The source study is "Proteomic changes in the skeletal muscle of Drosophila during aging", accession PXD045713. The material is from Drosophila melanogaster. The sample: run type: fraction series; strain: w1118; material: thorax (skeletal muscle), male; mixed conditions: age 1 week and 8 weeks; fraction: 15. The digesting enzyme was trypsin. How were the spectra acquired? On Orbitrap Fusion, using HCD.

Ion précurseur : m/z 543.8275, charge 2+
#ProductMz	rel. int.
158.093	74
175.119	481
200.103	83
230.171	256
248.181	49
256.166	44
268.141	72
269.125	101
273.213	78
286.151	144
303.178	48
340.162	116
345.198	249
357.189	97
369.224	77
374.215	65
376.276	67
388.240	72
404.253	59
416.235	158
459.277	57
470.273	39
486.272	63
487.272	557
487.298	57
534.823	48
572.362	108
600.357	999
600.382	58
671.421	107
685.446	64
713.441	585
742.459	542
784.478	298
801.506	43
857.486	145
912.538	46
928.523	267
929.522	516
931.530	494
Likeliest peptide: (+229.16)-DAALLAQR (99%)
Mods: a TMT 6/10/11-plex tag on the N-terminus; Formula: C44[13C]4H84N13[15N]O14; Protein: Karst, isoform E (kst, A8JNJ6); Species: Drosophila melanogaster; Precursor neutral mass: 1085.640 Da; Stretches of unproven order: none
Peak identities: 158.093 y1-NH3, 175.119 y1, 200.103 int AQ, 230.171 whole tag, 256.166 int AAL, 286.151 y2-NH3, 303.178 y2, 345.198 b1, 357.189 y3-NH3, 374.215 y3, 388.240 a2, 416.235 b2, 459.277 a3, 470.273 y4-NH3, 487.272 b3, 487.298 y4, 534.823 prec-H2O(2+), 572.362 a4, 600.357 b4, 600.382 y5, 671.421 y6, 685.446 a5, 713.441 b5, 742.459 y7, 784.478 b6, 912.538 b7